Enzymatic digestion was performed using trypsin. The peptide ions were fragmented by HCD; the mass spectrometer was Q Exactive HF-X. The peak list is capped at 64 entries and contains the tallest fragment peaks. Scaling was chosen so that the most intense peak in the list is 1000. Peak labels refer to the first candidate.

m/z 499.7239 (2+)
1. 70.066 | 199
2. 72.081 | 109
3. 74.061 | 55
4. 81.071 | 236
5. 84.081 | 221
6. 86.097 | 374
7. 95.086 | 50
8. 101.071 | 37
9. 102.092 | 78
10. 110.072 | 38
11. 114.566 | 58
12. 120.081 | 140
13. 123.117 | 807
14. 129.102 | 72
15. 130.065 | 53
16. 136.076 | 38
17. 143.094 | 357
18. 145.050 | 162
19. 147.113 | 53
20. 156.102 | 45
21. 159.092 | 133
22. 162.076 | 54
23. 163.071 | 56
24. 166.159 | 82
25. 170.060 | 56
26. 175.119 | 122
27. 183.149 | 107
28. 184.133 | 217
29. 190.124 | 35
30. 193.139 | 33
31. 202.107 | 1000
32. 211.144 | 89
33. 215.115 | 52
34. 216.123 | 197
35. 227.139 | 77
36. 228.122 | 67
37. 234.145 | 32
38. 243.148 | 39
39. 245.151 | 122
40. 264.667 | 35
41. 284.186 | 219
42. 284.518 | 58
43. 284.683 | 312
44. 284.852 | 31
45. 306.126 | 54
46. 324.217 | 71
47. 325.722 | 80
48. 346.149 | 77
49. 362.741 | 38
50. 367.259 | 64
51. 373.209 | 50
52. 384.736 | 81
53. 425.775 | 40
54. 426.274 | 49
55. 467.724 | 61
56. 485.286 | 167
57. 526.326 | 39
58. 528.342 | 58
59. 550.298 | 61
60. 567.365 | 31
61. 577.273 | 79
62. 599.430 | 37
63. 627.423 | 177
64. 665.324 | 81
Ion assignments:
ion	m/z
immonium L/I	86.10
immonium F	120.08
immonium W	159.09
y1	175.12
a2	306.13
prec-CH4SO++	467.72
y4	550.30
y5	665.32
Sequence: M[Oxidation]WDFLDR
Reliability: strong, 90%
Modified residues: oxidation on M1
Calculated monoisotopic mass: 997.4328 Da
Backbone bonds with an ion: 3 of 6
Precursor neutral mass: 997.433 Da